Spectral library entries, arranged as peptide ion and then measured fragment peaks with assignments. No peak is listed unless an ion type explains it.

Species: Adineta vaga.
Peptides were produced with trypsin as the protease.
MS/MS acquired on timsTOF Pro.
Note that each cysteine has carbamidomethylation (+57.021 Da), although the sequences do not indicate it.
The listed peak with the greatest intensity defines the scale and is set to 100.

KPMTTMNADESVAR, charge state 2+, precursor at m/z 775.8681
357.198	13	b3+
458.241	10	b4+
542.258	12	b5-NH3+
561.301	39	y5+
690.328	12	b6+
703.311	8	y13-NH3++
711.823	55	y13++
729.338	10	y7-H2O+
747.368	21	y7+
766.866	51	precursor-H2O++
767.365	100	precursor-NH3++
857.406	30	b8-H2O+
861.409	19	y8+
992.446	18	y9+
1093.512	16	y10+
1194.538	12	y11+
1325.583	9	y12+
1422.636	10	y13+
1423.641	13	y13+ iso1
Reliability: almost certain

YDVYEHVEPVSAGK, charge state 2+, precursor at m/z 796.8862
362.207	60	y4+
558.325	36	y6+
608.295	23	y11++
659.797	26	b11++
669.358	24	y7-H2O+
670.274	31	b5+
687.369	79	y7+
786.439	72	y8+
787.871	25	precursor-H2O++
807.337	64	b6+
906.397	100	b7+
923.491	93	y9+
1035.448	43	b8+
Reliability: almost certain